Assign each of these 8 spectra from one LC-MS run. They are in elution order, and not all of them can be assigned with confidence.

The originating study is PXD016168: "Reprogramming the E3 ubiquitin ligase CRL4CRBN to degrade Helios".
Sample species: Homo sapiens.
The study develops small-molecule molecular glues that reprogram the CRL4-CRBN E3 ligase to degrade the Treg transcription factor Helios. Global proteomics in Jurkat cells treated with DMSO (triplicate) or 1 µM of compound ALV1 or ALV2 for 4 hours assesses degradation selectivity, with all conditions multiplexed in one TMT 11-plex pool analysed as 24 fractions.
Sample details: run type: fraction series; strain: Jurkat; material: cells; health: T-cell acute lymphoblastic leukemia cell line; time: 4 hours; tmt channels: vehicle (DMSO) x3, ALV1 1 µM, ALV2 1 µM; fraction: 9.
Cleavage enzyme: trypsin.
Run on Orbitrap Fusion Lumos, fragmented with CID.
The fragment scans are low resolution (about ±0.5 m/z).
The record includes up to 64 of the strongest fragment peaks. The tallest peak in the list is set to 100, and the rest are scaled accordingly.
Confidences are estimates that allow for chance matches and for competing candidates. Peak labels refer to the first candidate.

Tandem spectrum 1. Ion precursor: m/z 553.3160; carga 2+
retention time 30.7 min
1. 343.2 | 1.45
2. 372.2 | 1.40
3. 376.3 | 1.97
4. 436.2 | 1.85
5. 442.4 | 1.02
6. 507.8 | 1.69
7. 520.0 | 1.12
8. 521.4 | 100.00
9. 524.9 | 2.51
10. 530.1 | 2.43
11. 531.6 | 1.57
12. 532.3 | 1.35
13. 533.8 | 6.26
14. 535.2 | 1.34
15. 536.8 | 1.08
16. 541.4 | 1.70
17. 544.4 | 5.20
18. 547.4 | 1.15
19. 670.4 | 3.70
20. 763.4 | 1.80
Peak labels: 544.4 (p-H2O 2+), 670.4 (b(4))
Suggested sequence: (+229.16)-LVVEM(+15.99)GGR, probability 0.90
Mass error: +0.9 ppm
Matched intensity: 6%
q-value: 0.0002
Observed mass: 1104.617 Da

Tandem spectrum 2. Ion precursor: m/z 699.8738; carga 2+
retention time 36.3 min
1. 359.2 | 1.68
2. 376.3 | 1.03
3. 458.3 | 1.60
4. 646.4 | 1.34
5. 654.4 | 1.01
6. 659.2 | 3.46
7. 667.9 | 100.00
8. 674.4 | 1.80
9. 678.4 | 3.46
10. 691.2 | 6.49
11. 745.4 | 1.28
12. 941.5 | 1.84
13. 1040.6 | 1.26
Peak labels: 376.3 (y(1)), 458.3 (b(2)), 654.4 (y(3)), 674.4 (b(4)), 691.2 (p-H2O 2+), 745.4 (b(5))
Suggested sequence: (+229.16)-EVSEAM(+15.99)MK(+229.16), probability 0.45 or (+229.16)-EVSEAMM(+15.99)K(+229.16), probability 0.45
Observed mass: 1397.733 Da

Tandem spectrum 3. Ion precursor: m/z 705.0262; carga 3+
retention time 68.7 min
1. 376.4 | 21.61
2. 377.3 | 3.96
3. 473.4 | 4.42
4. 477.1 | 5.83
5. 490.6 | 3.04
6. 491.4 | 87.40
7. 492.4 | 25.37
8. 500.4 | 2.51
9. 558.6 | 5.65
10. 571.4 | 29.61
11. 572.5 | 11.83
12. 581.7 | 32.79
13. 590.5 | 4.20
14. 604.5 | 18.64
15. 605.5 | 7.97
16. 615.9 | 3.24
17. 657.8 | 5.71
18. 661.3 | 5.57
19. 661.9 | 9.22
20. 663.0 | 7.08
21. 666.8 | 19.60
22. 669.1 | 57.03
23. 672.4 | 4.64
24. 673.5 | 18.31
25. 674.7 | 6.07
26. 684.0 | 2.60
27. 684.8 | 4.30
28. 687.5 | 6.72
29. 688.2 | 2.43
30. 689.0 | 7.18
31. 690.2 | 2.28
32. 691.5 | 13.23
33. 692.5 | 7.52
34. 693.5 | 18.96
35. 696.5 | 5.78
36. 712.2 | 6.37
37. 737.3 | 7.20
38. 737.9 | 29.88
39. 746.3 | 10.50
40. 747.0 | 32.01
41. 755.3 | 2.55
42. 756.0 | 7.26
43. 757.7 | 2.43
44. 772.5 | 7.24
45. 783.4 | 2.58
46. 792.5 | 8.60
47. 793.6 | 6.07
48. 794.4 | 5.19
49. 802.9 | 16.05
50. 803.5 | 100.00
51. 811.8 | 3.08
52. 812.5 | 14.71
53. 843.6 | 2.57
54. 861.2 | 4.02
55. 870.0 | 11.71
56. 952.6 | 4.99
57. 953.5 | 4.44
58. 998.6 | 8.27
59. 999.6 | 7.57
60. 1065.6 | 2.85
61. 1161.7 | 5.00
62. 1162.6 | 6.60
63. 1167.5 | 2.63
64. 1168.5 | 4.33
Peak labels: 376.4 (y(1)), 377.3 (y(1) M+1), 473.4 (y(2)-H2O), 491.4 (y(2)), 492.4 (y(2) M+1), 571.4 (b(3)), 572.5 (b(3) M+1), 581.7 (b(8) 2+), 604.5 (y(3)), 605.5 (y(3) M+1), 661.3 (b(9) 2+), 673.5 (y(4)-H2O), 691.5 (y(4)), 692.5 (y(4) M+1), 746.3 (b(11)-H2O 2+), 783.4 (b(5)), 792.5 (y(5)), 802.9 (b(12)-H2O 2+), 952.6 (y(6)), 998.6 (b(7)), 1161.7 (b(8))
Suggested sequence: (+229.16)-NNLPDSQYC(+57.02)TSLDK(+229.16), probability 0.99
Mass error: +0.2 ppm
Matched intensity: 43%
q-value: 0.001
Observed mass: 2112.057 Da

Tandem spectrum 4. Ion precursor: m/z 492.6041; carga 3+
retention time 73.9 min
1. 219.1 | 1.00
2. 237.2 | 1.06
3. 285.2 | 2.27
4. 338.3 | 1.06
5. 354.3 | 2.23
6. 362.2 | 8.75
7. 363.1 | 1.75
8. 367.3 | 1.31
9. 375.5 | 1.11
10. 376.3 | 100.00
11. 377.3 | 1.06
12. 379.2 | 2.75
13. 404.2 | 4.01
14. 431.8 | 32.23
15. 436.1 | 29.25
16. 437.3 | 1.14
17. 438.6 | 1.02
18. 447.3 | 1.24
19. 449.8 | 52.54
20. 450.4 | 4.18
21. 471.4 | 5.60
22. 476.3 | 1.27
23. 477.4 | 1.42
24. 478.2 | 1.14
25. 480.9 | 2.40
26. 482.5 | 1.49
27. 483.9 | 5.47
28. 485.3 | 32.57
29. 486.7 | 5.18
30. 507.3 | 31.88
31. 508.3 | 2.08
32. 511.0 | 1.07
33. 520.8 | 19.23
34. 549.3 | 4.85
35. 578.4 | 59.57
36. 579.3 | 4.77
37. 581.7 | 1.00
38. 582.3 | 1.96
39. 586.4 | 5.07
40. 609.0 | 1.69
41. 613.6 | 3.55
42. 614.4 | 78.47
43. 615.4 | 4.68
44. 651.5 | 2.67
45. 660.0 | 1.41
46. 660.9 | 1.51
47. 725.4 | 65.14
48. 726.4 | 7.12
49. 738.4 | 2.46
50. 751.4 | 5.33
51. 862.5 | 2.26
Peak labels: 362.2 (y(3)-NH3), 363.1 (y(3)-NH3 M+1), 376.3 (a(2)), 379.2 (y(3)), 404.2 (b(2)), 431.8 (y(8) 2+), 436.1 (y(4)), 437.3 (y(4) M+1), 449.8 (b(6) 2+), 485.3 (b(7) 2+), 507.3 (y(5)), 508.3 (y(5) M+1), 520.8 (b(8) 2+), 549.3 (b(9) 2+), 578.4 (y(6)), 579.3 (y(6) M+1), 586.4 (a(4)), 614.4 (b(4)), 615.4 (b(4) M+1), 651.5 (b(11) 2+), 725.4 (y(7)), 726.4 (y(7) M+1), 751.4 (b(5)), 862.5 (y(8))
Suggested sequence: (+229.16)-SSPLHFAAGFGR, probability 0.99
Mass error: +1.4 ppm
Matched intensity: 91%
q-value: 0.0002
Observed mass: 1474.790 Da

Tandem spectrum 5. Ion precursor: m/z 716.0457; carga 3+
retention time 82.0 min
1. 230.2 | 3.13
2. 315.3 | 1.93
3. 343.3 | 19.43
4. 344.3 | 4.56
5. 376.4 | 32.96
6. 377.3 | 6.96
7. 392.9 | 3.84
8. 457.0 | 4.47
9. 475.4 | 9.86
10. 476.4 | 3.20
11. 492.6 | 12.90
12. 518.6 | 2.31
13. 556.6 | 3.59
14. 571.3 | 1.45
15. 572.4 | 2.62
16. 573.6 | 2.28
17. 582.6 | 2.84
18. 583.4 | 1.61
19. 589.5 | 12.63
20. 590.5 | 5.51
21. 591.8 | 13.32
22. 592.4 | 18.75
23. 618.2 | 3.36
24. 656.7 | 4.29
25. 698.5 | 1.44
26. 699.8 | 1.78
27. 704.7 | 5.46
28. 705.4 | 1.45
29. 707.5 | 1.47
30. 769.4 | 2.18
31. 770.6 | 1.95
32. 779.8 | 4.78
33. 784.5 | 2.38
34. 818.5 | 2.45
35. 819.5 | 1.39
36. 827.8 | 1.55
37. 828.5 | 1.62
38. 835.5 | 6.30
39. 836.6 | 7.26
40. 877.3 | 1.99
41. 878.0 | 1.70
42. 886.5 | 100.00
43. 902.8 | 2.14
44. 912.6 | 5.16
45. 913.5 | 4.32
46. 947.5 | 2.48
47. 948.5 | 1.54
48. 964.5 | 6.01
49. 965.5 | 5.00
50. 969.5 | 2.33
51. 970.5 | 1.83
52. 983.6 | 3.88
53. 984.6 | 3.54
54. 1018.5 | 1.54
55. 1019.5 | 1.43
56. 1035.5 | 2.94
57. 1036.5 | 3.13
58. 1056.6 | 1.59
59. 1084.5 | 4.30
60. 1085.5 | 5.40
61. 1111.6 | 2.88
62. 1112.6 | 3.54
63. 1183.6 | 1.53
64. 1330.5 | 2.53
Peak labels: 343.3 (b(1)), 376.4 (y(1)), 377.3 (y(1) M+1), 475.4 (y(2)), 476.4 (y(2) M+1), 492.6 (b(8) 2+), 572.4 (y(3)-NH3), 589.5 (y(3)), 590.5 (y(3) M+1), 591.8 (b(10) 2+), 784.5 (b(6)), 818.5 (y(5)-NH3), 819.5 (y(5)-NH3 M+1), 835.5 (y(5)), 836.6 (b(14) 2+), 912.6 (b(7)), 947.5 (y(6)-NH3), 948.5 (y(6)-NH3 M+1), 964.5 (y(6)), 983.6 (b(8)), 1035.5 (y(7)), 1111.6 (b(9))
Suggested sequence: (+229.16)-IPGTDAQAQAEDMNVK(+229.16), probability 0.99
Mass error: +0.5 ppm
Matched intensity: 42%
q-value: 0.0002
Observed mass: 2145.115 Da

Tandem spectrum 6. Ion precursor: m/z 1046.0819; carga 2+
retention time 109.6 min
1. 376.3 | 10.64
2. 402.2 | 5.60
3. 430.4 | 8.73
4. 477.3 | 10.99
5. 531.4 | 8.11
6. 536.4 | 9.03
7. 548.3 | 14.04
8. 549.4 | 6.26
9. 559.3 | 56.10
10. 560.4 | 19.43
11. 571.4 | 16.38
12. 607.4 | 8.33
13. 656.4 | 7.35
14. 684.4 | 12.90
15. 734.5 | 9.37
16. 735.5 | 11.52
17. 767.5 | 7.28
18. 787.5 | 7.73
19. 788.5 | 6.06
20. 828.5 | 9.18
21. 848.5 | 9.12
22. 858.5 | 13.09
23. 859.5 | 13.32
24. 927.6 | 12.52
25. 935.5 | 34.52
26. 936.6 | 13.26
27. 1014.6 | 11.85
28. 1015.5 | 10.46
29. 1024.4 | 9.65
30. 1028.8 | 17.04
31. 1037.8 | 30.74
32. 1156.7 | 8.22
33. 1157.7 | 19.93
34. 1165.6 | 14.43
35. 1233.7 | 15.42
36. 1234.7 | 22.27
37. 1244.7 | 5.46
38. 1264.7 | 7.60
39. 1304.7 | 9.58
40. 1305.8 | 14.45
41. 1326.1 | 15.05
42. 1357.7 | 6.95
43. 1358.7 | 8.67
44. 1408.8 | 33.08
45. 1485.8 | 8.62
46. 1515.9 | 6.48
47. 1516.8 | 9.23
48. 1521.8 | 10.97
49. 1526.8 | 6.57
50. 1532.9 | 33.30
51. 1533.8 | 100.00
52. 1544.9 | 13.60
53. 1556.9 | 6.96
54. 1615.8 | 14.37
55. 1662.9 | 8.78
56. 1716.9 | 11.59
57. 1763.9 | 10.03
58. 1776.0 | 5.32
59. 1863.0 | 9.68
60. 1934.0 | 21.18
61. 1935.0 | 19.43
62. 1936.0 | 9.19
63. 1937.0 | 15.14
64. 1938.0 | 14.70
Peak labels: 376.3 (y(1)), 402.2 (a(2)), 430.4 (b(2)), 477.3 (y(2)), 531.4 (a(3) or y(3)-NH3), 548.3 (y(3)), 549.4 (y(3) M+1), 559.3 (b(3)), 560.4 (b(3) M+1), 656.4 (b(4)), 734.5 (y(5)), 787.5 (b(5)), 848.5 (y(6)), 858.5 (b(6)), 935.5 (y(7)), 936.6 (y(7) M+1), 1156.7 (b(9)), 1233.7 (y(10)), 1304.7 (y(11)), 1357.7 (b(11)), 1526.8 (b(13)-NH3), 1532.9 (y(13))
Suggested sequence: (+229.16)-SLEPMAGQLSNSVATK(+229.16), probability 0.99
Mass error: +2.2 ppm
Matched intensity: 34%
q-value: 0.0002
Observed mass: 2090.149 Da

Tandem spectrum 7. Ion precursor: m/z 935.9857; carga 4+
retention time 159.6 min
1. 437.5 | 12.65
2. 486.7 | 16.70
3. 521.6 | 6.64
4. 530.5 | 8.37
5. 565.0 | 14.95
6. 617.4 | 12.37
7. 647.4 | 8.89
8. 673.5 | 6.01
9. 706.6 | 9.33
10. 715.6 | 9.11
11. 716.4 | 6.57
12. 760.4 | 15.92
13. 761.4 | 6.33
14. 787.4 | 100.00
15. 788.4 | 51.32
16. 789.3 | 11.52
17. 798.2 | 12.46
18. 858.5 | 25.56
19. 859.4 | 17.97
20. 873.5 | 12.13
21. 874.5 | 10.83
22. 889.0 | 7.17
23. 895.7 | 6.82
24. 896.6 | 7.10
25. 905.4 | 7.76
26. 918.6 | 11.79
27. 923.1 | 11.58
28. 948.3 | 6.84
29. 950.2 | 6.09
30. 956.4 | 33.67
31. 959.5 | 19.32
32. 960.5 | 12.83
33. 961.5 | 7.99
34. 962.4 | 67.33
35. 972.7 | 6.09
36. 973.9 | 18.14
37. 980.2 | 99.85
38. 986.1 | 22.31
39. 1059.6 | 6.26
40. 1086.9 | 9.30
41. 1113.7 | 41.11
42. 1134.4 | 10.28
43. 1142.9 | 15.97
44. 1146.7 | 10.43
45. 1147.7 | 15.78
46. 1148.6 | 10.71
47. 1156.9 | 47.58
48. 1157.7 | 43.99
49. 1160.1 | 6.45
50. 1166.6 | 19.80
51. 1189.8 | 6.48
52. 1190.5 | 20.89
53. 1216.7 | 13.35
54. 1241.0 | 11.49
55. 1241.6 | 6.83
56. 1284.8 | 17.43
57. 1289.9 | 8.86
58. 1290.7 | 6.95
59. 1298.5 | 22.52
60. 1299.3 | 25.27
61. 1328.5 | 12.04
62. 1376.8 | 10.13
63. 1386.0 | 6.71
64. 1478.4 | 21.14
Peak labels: 437.5 (b(7) 2+), 647.4 (b(5)), 715.6 (y(15) 2+), 760.4 (b(6)), 761.4 (b(6) M+1), 787.4 (y(8)), 788.4 (y(8) M+1), 858.5 (y(9)), 859.4 (y(9) M+1), 873.5 (b(7)), 959.5 (y(10)), 960.5 (y(10) M+1), 972.7 (b(8)), 1059.6 (b(9)), 1146.7 (b(10)), 1147.7 (b(21)-H2O 2+), 1156.9 (b(21) 2+), 1157.7 (y(12)-NH3), 1298.5 (y(26) 2+)
Suggested sequence: (+229.16)-SSSGVLLVSSPTMPHLGTMLSPASSQTAPSSQAAAR, probability 0.90
Mass error: +1.6 ppm
Matched intensity: 38%
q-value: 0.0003
Observed mass: 3739.914 Da

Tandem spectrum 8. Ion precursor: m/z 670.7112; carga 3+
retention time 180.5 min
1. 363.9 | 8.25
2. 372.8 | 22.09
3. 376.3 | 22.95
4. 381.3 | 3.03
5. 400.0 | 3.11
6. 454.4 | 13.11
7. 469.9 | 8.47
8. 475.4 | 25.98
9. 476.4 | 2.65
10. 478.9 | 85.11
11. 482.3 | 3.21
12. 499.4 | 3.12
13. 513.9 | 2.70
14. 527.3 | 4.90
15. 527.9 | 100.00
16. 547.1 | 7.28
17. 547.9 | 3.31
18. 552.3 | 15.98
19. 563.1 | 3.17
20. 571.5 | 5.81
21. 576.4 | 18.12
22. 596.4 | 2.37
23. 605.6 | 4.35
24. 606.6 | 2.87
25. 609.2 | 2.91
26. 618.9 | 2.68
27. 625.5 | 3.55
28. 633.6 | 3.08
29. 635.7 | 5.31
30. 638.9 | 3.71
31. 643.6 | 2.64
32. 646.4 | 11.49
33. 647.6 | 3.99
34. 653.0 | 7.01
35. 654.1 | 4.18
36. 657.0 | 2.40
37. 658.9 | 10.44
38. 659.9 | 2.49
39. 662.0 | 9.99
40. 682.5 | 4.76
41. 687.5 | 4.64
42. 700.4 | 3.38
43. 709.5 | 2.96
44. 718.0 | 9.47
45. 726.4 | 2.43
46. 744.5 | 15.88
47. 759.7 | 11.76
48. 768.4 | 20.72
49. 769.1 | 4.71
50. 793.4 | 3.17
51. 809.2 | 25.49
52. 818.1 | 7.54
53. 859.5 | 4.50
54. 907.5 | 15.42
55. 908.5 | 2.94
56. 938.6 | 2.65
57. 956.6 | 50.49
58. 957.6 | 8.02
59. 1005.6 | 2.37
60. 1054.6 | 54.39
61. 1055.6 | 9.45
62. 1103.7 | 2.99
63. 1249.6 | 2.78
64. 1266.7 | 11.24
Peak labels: 372.8 (y(5) 2+), 376.3 (y(1)), 454.4 (b(6) 2+), 469.9 (y(7)-H2O 2+), 475.4 (y(2)), 476.4 (y(2) M+1), 478.9 (y(7) 2+), 499.4 (b(3)), 527.9 (b(7) 2+), 552.3 (y(8) 2+), 576.4 (y(3)), 646.4 (b(4)), 682.5 (b(10) 2+), 718.0 (b(11) 2+), 744.5 (y(5)), 768.4 (b(12) 2+), 793.4 (b(5)), 809.2 (b(13)-H2O 2+), 818.1 (b(13) 2+), 859.5 (y(6)), 907.5 (b(6)), 908.5 (b(6) M+1), 938.6 (y(7)-H2O), 956.6 (y(7)), 957.6 (y(7) M+1), 1054.6 (b(7)), 1055.6 (b(7) M+1), 1103.7 (y(8)), 1266.7 (b(9))
Suggested sequence: (+229.16)-VAVM(+15.99)FNFPDPATVK(+229.16), probability 0.99
Mass error: +2.8 ppm
Matched intensity: 79%
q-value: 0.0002
Observed mass: 2009.112 Da